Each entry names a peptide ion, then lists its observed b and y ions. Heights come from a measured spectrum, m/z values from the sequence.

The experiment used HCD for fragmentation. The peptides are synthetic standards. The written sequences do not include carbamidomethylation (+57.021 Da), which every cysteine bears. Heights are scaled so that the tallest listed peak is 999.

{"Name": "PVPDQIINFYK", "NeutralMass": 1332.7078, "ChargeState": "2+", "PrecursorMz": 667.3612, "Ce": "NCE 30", "msms": [[147.113, 60, "y1"], [197.128, 370, "b2"], [310.176, 60, "y2"], [457.245, 50, "y3"], [569.301, 999, "y9^2"], [571.287, 170, "y4"], [618.835, 50, "y10^2"], [650.351, 10, "b6"], [684.372, 180, "y5"], [797.456, 110, "y6"], [925.514, 140, "y7"], [1040.541, 160, "y8"], [1137.594, 859, "y9"], [1236.662, 20, "y10"]]}

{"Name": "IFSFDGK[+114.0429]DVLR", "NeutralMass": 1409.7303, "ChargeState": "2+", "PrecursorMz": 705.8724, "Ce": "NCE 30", "msms": [[175.119, 160, "y1"], [261.160, 450, "b2"], [288.203, 80, "y2"], [348.192, 160, "b3"], [387.271, 90, "y3"], [401.233, 40, "y6^2"], [458.746, 80, "y7^2"], [532.280, 120, "y8^2"], [575.796, 300, "y9^2"], [649.330, 320, "y10^2"], [744.436, 80, "y5"], [801.458, 470, "y6"], [916.485, 569, "y7"], [1063.553, 310, "y8"], [1150.585, 999, "y9"], [1297.654, 110, "y10"]]}

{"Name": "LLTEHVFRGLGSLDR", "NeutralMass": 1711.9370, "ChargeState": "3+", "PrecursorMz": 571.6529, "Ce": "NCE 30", "msms": [[175.119, 90, "y1"], [227.175, 100, "b2"], [328.223, 20, "b3"], [437.249, 20, "y8^2"], [490.262, 50, "y4"], [510.783, 90, "y9^2"], [547.283, 30, "y5"], [560.317, 140, "y10^2"], [594.325, 20, "b5"], [628.847, 270, "y11^2"], [693.368, 170, "y12^2"], [717.389, 30, "y7"], [743.892, 999, "y13^2"], [800.434, 160, "y14^2"]]}

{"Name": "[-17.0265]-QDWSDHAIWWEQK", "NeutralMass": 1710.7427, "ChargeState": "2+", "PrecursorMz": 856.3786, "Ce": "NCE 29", "msms": [[147.113, 260, "y1"], [275.171, 440, "y2"], [404.214, 250, "y3"], [413.146, 100, "b3"], [500.178, 30, "b4"], [549.280, 250, "y8^2"], [561.736, 10, "b9^2"], [590.293, 490, "y4"], [606.793, 60, "y9^2"], [650.309, 130, "y10^2"], [654.775, 10, "b10^2"], [743.349, 240, "y11^2"], [752.263, 509, "b6"], [776.373, 649, "y5"], [823.301, 779, "b7"], [889.457, 270, "y6"], [936.385, 999, "b8"], [960.494, 330, "y7"], [1097.553, 140, "y8"], [1122.464, 440, "b9"], [1212.580, 60, "y9"], [1299.612, 30, "y10"], [1308.543, 240, "b10"], [1437.586, 270, "b11"], [1565.644, 60, "b12"]]}

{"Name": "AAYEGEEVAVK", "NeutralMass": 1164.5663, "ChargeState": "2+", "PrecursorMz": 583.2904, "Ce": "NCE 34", "msms": [[143.081, 160, "b2"], [147.113, 140, "y1"], [246.181, 110, "y2"], [306.145, 150, "b3"], [317.218, 230, "y3"], [416.287, 130, "y4"], [435.187, 20, "b4"], [512.253, 50, "y9^2"], [545.329, 110, "y5"], [674.372, 70, "y6"], [731.393, 999, "y7"], [849.362, 10, "b8"], [860.436, 529, "y8"], [1023.499, 230, "y9"], [1094.536, 20, "y10"]]}

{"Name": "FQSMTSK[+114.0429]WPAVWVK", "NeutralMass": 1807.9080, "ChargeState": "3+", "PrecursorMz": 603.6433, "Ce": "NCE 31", "msms": [[147.113, 140, "y1"], [246.181, 160, "y2"], [276.134, 320, "b2"], [350.213, 230, "y6^2"], [363.166, 90, "b3"], [432.261, 160, "y3"], [443.253, 40, "y7^2"], [531.329, 70, "y4"], [564.322, 30, "y8^2"], [595.254, 30, "b5"], [602.366, 110, "y5"], [607.838, 40, "y9^2"], [658.362, 50, "y10^2"], [699.419, 999, "y6"], [767.398, 70, "y12^2"], [885.498, 230, "y7"], [924.424, 40, "b7"], [1127.636, 20, "y8"], [1214.668, 20, "y9"], [1315.716, 20, "y10"]]}